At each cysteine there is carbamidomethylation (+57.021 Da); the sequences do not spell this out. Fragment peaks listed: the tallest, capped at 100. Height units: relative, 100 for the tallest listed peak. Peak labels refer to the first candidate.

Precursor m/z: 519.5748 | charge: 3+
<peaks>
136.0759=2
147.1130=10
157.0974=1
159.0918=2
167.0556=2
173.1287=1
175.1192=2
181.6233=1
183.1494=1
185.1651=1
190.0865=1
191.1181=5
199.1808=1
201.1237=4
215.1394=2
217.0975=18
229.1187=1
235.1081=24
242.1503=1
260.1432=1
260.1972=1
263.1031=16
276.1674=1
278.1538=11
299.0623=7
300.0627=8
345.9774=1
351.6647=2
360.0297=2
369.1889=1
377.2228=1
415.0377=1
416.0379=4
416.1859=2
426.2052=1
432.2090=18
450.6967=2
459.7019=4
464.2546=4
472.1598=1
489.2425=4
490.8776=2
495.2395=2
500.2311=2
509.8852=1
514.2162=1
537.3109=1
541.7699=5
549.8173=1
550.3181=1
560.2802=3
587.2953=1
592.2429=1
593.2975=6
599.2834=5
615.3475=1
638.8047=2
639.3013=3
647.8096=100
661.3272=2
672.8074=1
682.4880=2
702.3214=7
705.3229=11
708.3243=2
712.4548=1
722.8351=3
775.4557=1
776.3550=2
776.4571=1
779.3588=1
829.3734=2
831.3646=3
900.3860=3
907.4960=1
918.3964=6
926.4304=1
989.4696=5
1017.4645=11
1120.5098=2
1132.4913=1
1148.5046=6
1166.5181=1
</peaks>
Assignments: 147.1130 (y1 +K) | 278.1538 (y2 +M) | 377.2228 (y3 +V) | 464.2546 (y4 +S) | 593.2975 (y5 +E) | 708.3243 (y6 +D) | 779.3588 (y7 +A) | 926.4304 (y8 +F) | 541.7699 (y9^2 +R) | 599.2834 (y10^2 +D) | 647.8096 (y11^2 +P) | 432.2090 (y11^3) | 705.3229 (y12^2 +D) | 263.1031 (b2 +FD) | 260.1432 (y2-H2O) | 638.8047 (y11-H2O^2) | 639.3013 (y11-NH3^2) | 235.1081 (a2) | 369.1889 (internal-PDR) | 587.2953 (internal-PDRFA) | 702.3214 (internal-PDRFAD)
Candidate: FDPDRFADESVMK (99%)
Modified residues: none
Elemental formula: C68H101N17O23S
Share of listed intensity explained: 59%
Bonds covered: 12 of 12
Precursor neutral mass: 1555.703 Da
Order taken from the database: none
Likely also present: IKLQIWDTAGQER [z=3] - 175.1192 (y1) | 489.2425 (y4) | 560.2802 (y5) | 661.3272 (y6) | 776.3550 (y7)

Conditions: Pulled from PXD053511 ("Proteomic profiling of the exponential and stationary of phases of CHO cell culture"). The sample originates from Cricetulus griseus. Sample conditions: strain: CHO-K1GS (non-antibody producing); material: cell pellet; medium: CD FortiCHO with 4 mM L-glutamine; treatment: cycloheximide before harvest; dose: 100 µg/ml for 5 min; time: 96 h (exponential phase). Proteins were proteolysed with trypsin. Acquisition: HCD on Orbitrap Eclipse.